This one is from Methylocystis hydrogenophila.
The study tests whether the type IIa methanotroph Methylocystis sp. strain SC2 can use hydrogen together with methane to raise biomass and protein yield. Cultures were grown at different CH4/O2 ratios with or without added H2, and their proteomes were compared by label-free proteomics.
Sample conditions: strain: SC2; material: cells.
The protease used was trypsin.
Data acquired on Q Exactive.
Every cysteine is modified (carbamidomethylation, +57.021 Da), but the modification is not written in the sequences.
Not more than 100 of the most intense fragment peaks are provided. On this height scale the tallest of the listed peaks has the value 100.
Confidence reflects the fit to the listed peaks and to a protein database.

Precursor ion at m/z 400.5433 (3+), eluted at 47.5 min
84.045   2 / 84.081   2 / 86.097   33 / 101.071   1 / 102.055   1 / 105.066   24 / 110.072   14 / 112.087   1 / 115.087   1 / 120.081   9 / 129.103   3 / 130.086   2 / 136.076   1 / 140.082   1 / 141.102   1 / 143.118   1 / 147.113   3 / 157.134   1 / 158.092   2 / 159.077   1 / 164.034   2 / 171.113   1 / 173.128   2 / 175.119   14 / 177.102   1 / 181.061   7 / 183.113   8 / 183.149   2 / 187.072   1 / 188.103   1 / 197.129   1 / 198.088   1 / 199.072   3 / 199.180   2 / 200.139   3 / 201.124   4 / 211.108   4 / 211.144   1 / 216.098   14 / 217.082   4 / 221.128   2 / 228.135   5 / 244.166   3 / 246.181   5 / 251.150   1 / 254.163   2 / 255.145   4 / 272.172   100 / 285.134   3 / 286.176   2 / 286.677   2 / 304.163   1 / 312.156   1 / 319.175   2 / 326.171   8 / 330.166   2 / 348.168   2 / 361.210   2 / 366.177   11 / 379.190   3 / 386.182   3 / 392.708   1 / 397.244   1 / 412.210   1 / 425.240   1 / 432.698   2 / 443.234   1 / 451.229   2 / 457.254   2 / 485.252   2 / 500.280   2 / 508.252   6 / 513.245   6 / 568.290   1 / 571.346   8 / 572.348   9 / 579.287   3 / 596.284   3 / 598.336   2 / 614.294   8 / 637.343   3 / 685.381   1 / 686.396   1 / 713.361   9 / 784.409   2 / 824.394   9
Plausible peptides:
1. SQVTFHLDPR: 99%
Theoretical neutral mass: 1198.6095 Da | Mass error: -1.2 ppm | Share of listed intensity explained: 62% | Cleavages seen: 7 of 9 | Neutral mass: 1198.608 Da | Residues the ladder does not order: S1-Q2, L7-D8
Interpreted peaks: 84.045 immonium Q-NH3; 86.097 immonium L/I; 101.071 immonium Q; 110.072 immonium H; 112.087 immonium R-NH3; 120.081 immonium F; 158.092 y1-NH3+; 173.128 internal VT-CO; 175.119 y1+; 183.113 internal VT-H2O; 188.103 a2+; 198.088 b2-H2O+; 199.072 b2-NH3+; 200.139 internal QV-CO; 201.124 internal VT; 216.098 b2+; 228.135 internal QV; 251.150 internal HL; 254.163 y2-H2O+; 255.145 y2-NH3+; 272.172 y2+; 285.134 internal FH; 319.175 y5++; 326.171 internal LDP; 366.177 internal HLD; 386.182 internal TFH; 392.708 y6++; 443.234 y7++; 485.252 internal VTFH; 500.280 y4+; 513.245 internal FHLD; 637.343 y5+; 784.409 y6+